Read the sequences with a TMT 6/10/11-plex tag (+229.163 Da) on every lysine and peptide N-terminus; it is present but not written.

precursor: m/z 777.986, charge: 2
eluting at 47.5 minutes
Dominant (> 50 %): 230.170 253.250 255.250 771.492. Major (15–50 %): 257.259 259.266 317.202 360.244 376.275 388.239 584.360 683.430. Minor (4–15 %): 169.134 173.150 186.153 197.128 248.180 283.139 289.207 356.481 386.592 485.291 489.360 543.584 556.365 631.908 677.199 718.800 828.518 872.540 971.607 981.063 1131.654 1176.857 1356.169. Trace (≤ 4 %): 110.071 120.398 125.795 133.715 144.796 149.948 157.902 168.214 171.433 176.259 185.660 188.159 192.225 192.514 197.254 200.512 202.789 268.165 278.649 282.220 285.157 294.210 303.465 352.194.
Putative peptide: SAPVVTPGQIK (0.99)
Modified residues: only the fixed ones; Molecular formula: C65[13C]8H125N15[15N]2O19; Intensity explained: 45%; Cleavages seen: 8 of 10; Species: Pisum sativum; Precursor neutral mass: 1553.957 Da; Order taken from the database: P7-Q9
Ions assigned: 230.170 = intact tag, 268.165 = int. APV, 283.139 = int. PGQ, 289.207 = a(1), 317.202 = b(1), 360.244 = a(2), 376.275 = y(1), 388.239 = b(2), 485.291 = b(3), 489.360 = y(2), 556.365 = a(4), 584.360 = b(4), 683.430 = b(5), 771.492 = y(5), 872.540 = y(6), 971.607 = y(7)

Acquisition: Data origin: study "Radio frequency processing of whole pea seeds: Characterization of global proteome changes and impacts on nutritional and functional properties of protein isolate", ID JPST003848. The material is from Lathyrus oleraceus subsp. oleraceus. Peptides were produced with trypsin as the protease. MS instrument: Q Exactive.